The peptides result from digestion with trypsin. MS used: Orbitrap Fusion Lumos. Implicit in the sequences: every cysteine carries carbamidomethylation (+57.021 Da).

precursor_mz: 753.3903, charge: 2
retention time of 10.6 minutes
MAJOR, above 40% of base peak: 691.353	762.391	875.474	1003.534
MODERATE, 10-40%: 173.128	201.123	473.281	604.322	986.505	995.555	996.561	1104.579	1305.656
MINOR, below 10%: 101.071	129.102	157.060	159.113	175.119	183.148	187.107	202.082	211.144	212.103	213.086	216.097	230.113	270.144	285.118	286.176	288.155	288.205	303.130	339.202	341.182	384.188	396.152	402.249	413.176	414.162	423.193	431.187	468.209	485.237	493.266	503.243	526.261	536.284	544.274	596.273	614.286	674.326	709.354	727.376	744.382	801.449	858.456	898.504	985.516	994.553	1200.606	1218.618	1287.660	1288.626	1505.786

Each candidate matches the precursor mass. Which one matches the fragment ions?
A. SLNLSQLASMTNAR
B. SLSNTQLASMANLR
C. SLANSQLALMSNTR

The answer is B, SLSNTQLASMANLR. Per candidate, the matched b and y ions number 3 for A, 16 for B and 4 for C.

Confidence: firm
Interpreted peaks: 101.071 = imm. Q | 173.128 = a2 | 175.119 = y1 | 201.123 = b2 | 202.082 = int SN | 212.103 = int TQ-H2O | 216.097 = int NT | 230.113 = int TQ | 270.144 = b3-H2O | 285.118 = int SNT-H2O | 288.155 = b3 | 288.205 = y2 | 303.130 = int SNT | 384.188 = b4-H2O | 402.249 = y3 | 431.187 = int SNTQ | 473.281 = y4 | 485.237 = b5-H2O | 493.266 = y9-H2O 2+ | 503.243 = b5 | 604.322 = y5 | 674.326 = y6-NH3 | 691.353 = y6 | 744.382 = b7 | 762.391 = y7 | 858.456 = y8-NH3 | 875.474 = y8 | 985.516 = y9-H2O | 986.505 = y9-NH3 | 1003.534 = y9 | 1104.579 = y10 | 1200.606 = y11-H2O | 1218.618 = y11 | 1288.626 = y12-NH3 | 1305.656 = y12